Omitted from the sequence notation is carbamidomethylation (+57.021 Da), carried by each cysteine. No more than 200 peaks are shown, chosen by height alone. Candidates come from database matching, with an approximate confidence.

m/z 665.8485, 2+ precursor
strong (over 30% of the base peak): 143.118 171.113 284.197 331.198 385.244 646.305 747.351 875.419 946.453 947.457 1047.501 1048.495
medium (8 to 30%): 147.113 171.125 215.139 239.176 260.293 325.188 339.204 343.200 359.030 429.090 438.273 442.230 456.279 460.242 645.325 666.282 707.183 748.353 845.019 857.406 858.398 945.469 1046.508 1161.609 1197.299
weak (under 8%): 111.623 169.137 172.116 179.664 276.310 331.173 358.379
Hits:
#1 VALTAQTGEQ(+0.98)PSK	99%
PTMs: deamidation on Q10; Chemical formula: C56H95N15O22; Backbone bonds with an ion: 9 of 12; Taxon: Homo sapiens; Measured neutral mass: 1329.682 Da
Fragment annotation:
a2	143.118
y1	147.113
b2	171.113
b2 isotope	172.116
LT internal	215.139
b3	284.197
y3	331.198
b4	385.244
b5-H2O	438.273
y4-H2O	442.230
b5	456.279
y4	460.242
y6	646.305
y7	747.351
y7 isotope	748.353
y8-H2O	857.406
y8	875.419
y9	946.453
y9 isotope	947.457
y10	1047.501

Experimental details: The sample is from Homo sapiens. The proteins underwent trypsin digestion. Which fragmentation method? HCD.